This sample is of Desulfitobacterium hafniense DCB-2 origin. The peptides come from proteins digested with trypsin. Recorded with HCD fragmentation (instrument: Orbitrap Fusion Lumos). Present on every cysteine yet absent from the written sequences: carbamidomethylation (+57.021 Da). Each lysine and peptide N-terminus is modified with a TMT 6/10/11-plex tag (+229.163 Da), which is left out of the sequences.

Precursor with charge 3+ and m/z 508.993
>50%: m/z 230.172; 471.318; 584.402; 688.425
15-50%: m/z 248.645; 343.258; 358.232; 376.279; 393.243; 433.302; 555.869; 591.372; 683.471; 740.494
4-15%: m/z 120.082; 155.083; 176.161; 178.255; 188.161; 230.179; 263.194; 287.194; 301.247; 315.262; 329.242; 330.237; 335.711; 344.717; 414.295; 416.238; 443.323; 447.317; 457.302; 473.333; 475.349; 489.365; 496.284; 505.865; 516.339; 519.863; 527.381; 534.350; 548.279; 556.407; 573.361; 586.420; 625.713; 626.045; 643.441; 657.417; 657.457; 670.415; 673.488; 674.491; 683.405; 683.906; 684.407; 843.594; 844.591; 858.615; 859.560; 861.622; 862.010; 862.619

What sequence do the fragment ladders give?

Taking the precursor at m/z 508.993 with its charge of 3+, we get a neutral mass of 1523.957 Da.

In the y series, reading runs from the C-terminus and begins at water plus a proton (19.018):
y1 376.279: +357.261 = K(+229.16)
y2 433.302: +57.023 = G
y3 534.350: +101.048 = T
y4 591.372: +57.022 = G
y5 688.425: +97.053 = P
MH+ - last y ion: 836.54 = an unresolved gap

The b series is read from the N-terminus and starts from a proton (1.007):
b1 287.194: +286.187 = G with the terminal +229.16
b2 358.232: +71.038 = A
b3 471.318: +113.086 = L/I
b4 584.402: +113.084 = L/I
b5 683.471: +99.069 = V
b6 740.494: +57.023 = G

Given the precursor mass, the b ion at 740.494 and the y ion at 688.425 break bonds that are 97.05 apart: P

The spectrum is assigned to GALLVGPPGTGK, calculated mass 1523.944 Da. Caveat: nothing in these steps tells L from I.

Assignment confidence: 99%
Peak annotations: 230.172 (cleaved tag); 584.402 (b_4); 688.425 (y_5); 471.318 (b_3); 376.279 (y_1); 740.494 (b_6); 591.372 (y_4); 358.232 (b_2); 683.471 (b_5); 433.302 (y_2); 393.243 (y_6^2+); 556.407 (a_4); 344.717 (y_5^2+); 155.083 (int(GP)); 534.350 (y_3); 670.415 (y_5-H2O); 443.323 (a_3); 516.339 (y_3-H2O); 330.237 (a_2); 573.361 (y_4-H2O); 335.711 (y_5-H2O^2+); 287.194 (b_1)